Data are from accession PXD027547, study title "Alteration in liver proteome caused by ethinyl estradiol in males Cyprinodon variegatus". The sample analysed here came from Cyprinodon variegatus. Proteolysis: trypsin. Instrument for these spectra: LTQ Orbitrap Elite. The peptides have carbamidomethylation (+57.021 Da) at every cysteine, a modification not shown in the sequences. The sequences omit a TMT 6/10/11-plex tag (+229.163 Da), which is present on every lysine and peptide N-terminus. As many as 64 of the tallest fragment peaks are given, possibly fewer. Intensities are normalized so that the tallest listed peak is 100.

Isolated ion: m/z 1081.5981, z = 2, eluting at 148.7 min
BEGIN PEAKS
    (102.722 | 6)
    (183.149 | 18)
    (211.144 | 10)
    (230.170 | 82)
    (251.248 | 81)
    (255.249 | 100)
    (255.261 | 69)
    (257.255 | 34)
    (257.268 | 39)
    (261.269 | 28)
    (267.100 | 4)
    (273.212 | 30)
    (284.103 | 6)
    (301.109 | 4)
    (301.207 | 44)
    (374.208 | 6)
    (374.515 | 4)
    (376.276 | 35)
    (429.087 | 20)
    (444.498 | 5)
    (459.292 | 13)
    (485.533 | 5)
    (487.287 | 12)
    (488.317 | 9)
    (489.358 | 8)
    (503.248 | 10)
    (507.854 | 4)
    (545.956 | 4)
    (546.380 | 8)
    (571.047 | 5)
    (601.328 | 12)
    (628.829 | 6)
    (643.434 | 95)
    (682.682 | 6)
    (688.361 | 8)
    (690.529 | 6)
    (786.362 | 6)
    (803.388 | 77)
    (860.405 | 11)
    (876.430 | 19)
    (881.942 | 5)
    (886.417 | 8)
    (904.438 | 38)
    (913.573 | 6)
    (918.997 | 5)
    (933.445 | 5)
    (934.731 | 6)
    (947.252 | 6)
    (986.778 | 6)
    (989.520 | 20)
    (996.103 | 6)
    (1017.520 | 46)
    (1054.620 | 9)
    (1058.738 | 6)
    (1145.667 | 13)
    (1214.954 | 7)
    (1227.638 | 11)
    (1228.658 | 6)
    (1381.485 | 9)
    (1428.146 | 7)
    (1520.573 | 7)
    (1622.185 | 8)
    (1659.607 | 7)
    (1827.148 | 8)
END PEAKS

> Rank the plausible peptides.
AWNSDTLPIYEPGLK (confidence 0.99)

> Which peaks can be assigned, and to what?
intact tag at 230.170, a_1 at 273.212, b_1 at 301.207, internal-PIY at 374.208, y_1 at 376.276, a_2 at 459.292, b_2 at 487.287, y_2 at 489.358, internal-PIYE at 503.248, y_3 at 546.380, b_3 at 601.328, y_4 at 643.434, b_4 at 688.361, b_5-17 at 786.362, b_5 at 803.388, b_6-18 at 886.417, b_6 at 904.438, a_7 at 989.520, b_7 at 1017.520, y_8 at 1145.667

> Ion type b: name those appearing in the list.
b1, b2, b3, b4, b5, b6 and b7.

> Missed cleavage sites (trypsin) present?
Zero missed sites.

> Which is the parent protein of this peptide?
UDP-glucose 6-dehydrogenase (A0A3Q2DVF3), residues 44 to 58 (other genes whose proteins hold it: 1).